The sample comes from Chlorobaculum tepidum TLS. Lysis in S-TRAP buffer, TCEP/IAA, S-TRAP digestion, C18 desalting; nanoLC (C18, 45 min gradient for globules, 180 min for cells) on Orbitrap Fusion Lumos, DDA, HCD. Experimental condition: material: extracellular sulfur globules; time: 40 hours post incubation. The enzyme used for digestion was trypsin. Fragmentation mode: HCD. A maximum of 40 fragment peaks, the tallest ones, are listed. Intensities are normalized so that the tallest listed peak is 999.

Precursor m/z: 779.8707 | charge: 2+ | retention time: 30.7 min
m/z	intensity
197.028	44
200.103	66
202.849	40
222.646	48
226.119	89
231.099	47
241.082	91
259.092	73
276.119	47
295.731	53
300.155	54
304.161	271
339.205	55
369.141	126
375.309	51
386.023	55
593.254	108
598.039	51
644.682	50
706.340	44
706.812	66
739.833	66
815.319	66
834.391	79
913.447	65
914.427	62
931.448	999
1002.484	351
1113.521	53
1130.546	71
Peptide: GIEEQAPQISSDER
Certainty: firm
Chemical formula: C63H103N19O27; Theoretical neutral mass: 1557.7271 Da; Intensity explained: 75%; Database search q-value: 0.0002; Protein: Uncharacterized protein (CT0575, Q8KEV7); Protein positions: 42-55; Organism: Chlorobaculum tepidum
Peak annotations:
304.161,y2
593.254,y5
706.340,y6
834.391,y7
931.448,y8
1002.484,y9
1130.546,y10
300.155,b3
914.427,y8-NH3
1113.521,y10-NH3
200.103,internal QA
226.119,internal PQ
231.099,internal EE-CO
241.082,internal EE-H2O
259.092,internal EE
339.205,internal PQI